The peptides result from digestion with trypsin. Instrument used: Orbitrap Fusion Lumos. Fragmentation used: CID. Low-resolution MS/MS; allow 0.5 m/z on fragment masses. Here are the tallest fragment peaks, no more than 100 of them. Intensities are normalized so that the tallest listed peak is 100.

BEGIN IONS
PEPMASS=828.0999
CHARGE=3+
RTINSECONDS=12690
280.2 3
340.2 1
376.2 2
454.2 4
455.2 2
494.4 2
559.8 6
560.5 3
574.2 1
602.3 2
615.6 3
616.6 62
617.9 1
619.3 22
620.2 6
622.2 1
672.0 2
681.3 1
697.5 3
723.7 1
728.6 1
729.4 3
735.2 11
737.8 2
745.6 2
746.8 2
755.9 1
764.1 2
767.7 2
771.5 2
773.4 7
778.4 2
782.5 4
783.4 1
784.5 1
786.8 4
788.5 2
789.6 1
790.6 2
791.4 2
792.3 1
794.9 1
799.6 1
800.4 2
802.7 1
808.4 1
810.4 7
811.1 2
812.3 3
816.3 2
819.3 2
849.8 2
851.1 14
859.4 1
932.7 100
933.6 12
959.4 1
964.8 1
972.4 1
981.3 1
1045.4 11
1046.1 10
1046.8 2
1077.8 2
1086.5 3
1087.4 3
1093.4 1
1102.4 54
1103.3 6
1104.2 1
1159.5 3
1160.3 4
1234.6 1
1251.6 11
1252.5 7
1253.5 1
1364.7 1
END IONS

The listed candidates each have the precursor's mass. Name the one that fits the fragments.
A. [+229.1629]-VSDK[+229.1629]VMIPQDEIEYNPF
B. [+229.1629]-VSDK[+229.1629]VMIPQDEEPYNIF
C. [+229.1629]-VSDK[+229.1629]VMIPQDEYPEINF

Option C, [+229.1629]-VSDK[+229.1629]VMIPQDEYPEINF. Counting the matched b and y ions gives 12 for A, 13 for B and 17 for C.

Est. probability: 0.99
Peak identities:
y2 280.2
y3-NH3 376.2
b6^2+ 559.8
y5-NH3 602.3
b7^2+ 616.6
y5 619.3
y5 iso1 620.2
y6 782.5
y6 iso1 783.4
b10^2+ 786.8
b11^2+ 851.1
b12^2+ 932.7
b14^2+ 1045.4
y16^2+ 1077.8
b15^2+ 1102.4
y10 1251.6
y10 iso1 1252.5